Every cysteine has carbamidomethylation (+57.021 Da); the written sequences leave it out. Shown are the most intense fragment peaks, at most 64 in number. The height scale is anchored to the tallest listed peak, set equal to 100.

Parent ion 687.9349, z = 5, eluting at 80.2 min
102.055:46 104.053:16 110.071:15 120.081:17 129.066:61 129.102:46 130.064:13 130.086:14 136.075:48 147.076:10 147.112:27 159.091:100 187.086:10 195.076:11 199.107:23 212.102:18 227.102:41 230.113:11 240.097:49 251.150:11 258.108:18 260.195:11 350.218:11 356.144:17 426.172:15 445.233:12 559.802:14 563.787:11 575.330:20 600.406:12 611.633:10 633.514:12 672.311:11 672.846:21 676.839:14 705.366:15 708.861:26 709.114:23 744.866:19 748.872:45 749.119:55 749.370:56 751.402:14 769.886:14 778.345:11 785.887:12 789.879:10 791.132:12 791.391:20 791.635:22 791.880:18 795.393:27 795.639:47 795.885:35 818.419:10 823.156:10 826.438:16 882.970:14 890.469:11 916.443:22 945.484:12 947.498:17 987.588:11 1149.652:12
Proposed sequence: EQWCSEHLDTQKELLEEMYEEKLNILK 0.90
PTMs: only the fixed ones; Elemental formula: C150H235N37O51S2; Precursor error: +0.2 ppm; Intensity explained: 38%; From protein: Kinesin-like protein KIF20A (KIF20A, O95235); Protein positions: 604-630; Taxon: Homo sapiens
Annotation: 102.06 (a1), 104.05 (immonium M), 110.07 (immonium H), 129.10 (y1-H2O), 130.09 (y1-NH3), 136.08 (immonium Y), 147.11 (y1), 159.09 (immonium W), 230.11 (a2), 240.10 (b2-H2O), 258.11 (b2), 260.20 (y2), 426.17 (b3-H2O), 575.33 (y9(2+)), 600.41 (y5), 705.37 (y11(2+)), 769.89 (y12(2+)), 826.44 (y13(2+)), 882.97 (y14(2+)), 947.50 (y15(2+)), 1149.65 (y9)

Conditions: Organism of origin: Homo sapiens. Sample conditions: extract: whole proteome; method: triplex SILAC (light/medium/heavy), basic reversed-phase fractionation, Q Exactive; silac mix: light lenalidomide 1 uM, medium lenalidomide 10 uM, heavy DMSO; fraction: 08. Proteolytic enzyme: trypsin. Precursor fragmentation: HCD.